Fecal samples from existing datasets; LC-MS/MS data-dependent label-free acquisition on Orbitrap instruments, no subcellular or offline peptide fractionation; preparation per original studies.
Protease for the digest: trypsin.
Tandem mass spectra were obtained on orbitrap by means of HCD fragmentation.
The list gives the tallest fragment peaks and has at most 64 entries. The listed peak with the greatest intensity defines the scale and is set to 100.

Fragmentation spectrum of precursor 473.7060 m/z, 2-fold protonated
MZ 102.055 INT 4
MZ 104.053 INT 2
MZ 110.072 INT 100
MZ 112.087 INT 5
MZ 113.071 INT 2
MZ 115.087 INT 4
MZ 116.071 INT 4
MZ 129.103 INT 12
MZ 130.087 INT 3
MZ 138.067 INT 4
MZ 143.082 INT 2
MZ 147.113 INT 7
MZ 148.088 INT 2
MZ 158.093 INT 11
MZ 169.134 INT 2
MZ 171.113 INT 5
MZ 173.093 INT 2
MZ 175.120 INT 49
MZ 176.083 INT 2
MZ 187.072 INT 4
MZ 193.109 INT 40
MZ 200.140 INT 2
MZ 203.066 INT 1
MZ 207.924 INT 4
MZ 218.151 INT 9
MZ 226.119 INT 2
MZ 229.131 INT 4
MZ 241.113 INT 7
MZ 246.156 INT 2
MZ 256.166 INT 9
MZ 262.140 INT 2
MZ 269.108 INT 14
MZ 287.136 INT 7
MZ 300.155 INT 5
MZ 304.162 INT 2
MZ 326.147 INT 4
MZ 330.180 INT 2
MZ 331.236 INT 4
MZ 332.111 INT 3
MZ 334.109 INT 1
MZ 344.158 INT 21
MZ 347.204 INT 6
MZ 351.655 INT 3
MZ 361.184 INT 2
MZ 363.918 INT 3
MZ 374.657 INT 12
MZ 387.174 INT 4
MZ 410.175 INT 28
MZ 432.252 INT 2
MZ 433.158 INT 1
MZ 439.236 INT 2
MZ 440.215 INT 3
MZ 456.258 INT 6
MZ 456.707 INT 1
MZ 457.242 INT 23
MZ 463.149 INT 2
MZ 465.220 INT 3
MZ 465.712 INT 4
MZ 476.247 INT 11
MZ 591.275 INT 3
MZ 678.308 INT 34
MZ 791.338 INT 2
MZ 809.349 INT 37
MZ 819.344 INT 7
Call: HMSDETAR
Match probability: 99%
Chemical formula: C36H59N13O15S
Calculated monoisotopic mass: 945.3974 Da
Precursor error: +0.0 ppm
Labelled peaks:
- imm. E, 102.055
- imm. M, 104.053
- imm. H, 110.072
- imm. R-17, 112.087
- y1-17, 158.093
- TA internal, 173.093
- y1, 175.120
- SD internal, 203.066
- y2-17, 229.131
- a2, 241.113
- y2, 246.156
- b2, 269.108
- y5-18^2, 287.136
- y3-17, 330.180
- SDE internal, 332.111
- MSD internal, 334.109
- y3, 347.204
- SDET internal, 433.158
- MSDE internal, 463.149
- y4, 476.247
- y5, 591.275
- y6, 678.308
- y7-18, 791.338
- y7, 809.349